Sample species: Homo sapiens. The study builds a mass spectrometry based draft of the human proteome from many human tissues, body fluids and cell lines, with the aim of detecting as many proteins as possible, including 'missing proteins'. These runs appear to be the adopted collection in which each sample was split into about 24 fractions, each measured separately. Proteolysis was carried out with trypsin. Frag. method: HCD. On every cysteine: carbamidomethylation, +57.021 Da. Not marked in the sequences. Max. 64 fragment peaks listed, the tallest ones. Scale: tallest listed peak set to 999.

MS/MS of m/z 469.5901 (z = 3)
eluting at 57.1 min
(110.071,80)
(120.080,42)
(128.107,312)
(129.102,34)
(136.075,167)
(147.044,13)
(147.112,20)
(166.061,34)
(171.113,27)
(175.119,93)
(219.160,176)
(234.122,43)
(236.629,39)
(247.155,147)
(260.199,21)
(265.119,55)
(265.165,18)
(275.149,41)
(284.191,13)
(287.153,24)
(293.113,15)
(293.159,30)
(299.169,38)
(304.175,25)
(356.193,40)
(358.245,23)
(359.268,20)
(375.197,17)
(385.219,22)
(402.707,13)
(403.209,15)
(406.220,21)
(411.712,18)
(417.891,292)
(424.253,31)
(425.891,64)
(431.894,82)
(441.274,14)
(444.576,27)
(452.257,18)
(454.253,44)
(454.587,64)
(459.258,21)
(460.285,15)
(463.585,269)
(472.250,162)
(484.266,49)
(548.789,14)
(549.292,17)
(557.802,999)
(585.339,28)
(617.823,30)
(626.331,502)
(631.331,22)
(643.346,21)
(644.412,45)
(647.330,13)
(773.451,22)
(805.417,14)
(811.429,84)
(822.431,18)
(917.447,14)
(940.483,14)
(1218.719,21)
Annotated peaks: 557.802 y9++ | 626.331 y10++ | 128.107 a1 | 417.891 y10+++ | 463.585 p-H2O+++ | 472.250 y4 | 175.119 y1 | 811.429 y7 | 110.071 immonium H | 484.266 y8++ | 120.080 immonium F | 275.149 b2-H2O | 236.629 y4++ | 617.823 y10-NH3++ | 293.159 b2 | 585.339 y5 | 304.175 int(FR) | 406.220 y7++ | 459.258 b7-H2O++ | 265.165 a2 | 822.431 b6 | 411.712 b6++ | 375.197 y3 | 549.292 y9-NH3++ | 403.209 b6-NH3++ | 548.789 y9-H2O++ | 402.707 b6-H2O++
Top candidate: [Acetyl]-IHFRPELPAER (99%)
Modified residues: acetylation on the N-terminus | Formula: C64H99N19O17 | Explained intensity: 69% | Bond coverage: 8 of 10 | Measured neutral mass: 1405.748 Da | Order not fixed by the main ion series: P5-E6, A9-E10